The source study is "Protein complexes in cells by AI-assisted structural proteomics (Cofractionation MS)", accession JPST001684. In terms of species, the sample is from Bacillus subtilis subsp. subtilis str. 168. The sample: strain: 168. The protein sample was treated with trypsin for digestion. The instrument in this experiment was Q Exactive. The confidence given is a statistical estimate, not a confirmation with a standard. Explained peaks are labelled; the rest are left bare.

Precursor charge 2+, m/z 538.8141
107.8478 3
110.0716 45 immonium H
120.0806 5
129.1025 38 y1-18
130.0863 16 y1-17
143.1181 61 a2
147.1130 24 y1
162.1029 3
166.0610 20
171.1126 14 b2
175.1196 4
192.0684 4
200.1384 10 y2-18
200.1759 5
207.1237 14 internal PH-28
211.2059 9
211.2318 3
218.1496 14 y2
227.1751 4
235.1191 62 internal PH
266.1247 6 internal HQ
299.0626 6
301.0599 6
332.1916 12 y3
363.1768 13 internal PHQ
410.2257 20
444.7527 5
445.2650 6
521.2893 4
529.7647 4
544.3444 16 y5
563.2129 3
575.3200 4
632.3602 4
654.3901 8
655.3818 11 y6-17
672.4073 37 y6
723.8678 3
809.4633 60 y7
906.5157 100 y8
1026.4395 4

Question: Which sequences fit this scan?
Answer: GIPHQVLNAK - almost certain, 99%

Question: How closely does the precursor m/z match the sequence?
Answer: Taking 538.8142 as the calculated m/z, the error equals -0.2 ppm.